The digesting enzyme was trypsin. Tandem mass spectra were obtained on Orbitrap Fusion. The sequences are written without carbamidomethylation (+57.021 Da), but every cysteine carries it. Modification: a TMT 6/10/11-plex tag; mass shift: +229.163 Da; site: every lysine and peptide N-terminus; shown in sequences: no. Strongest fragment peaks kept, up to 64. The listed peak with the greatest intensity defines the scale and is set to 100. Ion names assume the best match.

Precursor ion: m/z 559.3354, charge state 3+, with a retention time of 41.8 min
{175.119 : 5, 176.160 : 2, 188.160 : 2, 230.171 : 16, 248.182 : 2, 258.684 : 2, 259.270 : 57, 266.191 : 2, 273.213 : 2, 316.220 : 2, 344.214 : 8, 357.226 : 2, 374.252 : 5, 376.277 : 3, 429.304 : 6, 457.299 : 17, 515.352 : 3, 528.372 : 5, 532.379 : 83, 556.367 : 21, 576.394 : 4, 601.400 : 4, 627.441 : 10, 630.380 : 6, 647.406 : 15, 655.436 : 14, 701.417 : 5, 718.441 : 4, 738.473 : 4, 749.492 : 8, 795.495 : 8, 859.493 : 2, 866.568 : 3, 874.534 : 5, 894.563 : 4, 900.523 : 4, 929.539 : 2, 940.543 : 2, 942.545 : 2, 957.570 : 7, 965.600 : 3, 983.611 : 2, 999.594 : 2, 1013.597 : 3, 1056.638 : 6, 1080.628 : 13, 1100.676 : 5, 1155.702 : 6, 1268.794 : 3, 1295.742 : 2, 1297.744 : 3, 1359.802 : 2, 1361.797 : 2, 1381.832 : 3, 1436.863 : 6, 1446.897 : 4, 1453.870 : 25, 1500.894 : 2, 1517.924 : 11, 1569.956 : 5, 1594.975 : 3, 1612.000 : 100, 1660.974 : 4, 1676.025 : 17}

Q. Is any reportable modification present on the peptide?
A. Yes, as follows: oxidation on M5 and deamidation on N9.

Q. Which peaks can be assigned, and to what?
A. 175.119 [y1], 532.379 [y2], 647.406 [y3], 718.441 [y4], 874.534 [y6], 344.214 [b1], 457.299 [b2], 556.367 [b3], 655.436 [b4], 859.493 [b6], 515.352 [y2-NH3], 630.380 [y3-NH3], 701.417 [y4-NH3], 957.570 [y7-CH4SO], 1056.638 [y8-CH4SO], 1155.702 [y9-CH4SO], 1268.794 [y10-CH4SO], 738.473 [b5-CH4SO], 795.495 [b6-CH4SO], 894.563 [b7-CH4SO], 965.600 [b8-CH4SO], 1080.628 [b9-CH4SO], 316.220 [a1], 429.304 [a2], 528.372 [a3], 627.441 [a4], 230.171 [intact tag]

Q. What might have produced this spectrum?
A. NIVVM[Oxidation]GVAN[Deamidated]KR, confident

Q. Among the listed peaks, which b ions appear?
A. b1, b2, b3, b4 and b6.

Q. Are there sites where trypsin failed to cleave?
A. No cut occurred after K10, so the count is 1.

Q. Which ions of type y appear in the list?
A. y1, y2, y3, y4 and y6.

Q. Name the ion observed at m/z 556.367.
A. m/z 556.367 is assigned as b3, that is, the first 3 residues (NIV), charge 1+.